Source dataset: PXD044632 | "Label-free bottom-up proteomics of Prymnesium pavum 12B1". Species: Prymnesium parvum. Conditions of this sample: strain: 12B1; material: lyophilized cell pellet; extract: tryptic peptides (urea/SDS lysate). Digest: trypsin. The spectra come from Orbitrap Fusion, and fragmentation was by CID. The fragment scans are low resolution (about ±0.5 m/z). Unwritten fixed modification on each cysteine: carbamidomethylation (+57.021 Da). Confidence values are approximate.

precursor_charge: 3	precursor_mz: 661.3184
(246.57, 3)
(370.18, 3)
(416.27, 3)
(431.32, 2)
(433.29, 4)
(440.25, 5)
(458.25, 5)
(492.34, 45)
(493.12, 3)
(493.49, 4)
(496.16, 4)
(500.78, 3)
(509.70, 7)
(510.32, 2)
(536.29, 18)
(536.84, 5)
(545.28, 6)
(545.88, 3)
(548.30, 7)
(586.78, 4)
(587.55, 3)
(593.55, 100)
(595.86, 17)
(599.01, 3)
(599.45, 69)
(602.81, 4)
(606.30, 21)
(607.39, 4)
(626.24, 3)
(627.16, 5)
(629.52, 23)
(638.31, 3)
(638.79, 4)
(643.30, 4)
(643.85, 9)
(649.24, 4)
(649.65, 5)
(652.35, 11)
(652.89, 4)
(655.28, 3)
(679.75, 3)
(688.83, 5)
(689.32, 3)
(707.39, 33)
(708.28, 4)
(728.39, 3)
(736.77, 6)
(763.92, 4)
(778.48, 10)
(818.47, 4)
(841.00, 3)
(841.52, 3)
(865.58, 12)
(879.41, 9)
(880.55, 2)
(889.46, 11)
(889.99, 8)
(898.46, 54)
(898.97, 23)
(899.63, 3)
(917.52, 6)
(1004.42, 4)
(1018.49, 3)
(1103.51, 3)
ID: SVPVDETFEVTATNPYGR
Estimated probability: 0.99
Modifications: none
Calculated monoisotopic mass: 1980.9429 Da
Mass error: -4.8 ppm
Matched intensity: 37%
Protein: UDP-glucose 4-epimerase (AB1Y20_008199, A0AB34IWI2)
Residues: 137-154
Protein's organism: Prymnesium parvum
Order taken from the database: S1-V2, P3-T7, F8-E9, P15-R18
Labelled peaks: y4 = 492.34 | b11++ = 602.81 | y5 = 606.30 | y5 isotope = 607.39 | b12-H2O++ = 629.52 | b12++ = 638.31 | b13++ = 688.83 | y6 = 707.39 | y6 isotope = 708.28 | b7 = 728.39 | y7 = 778.48 | y8 = 879.41 | y8 isotope = 880.55 | y16-H2O++ = 889.46 | y16++ = 898.46 | b9 = 1004.42 | b10 = 1103.51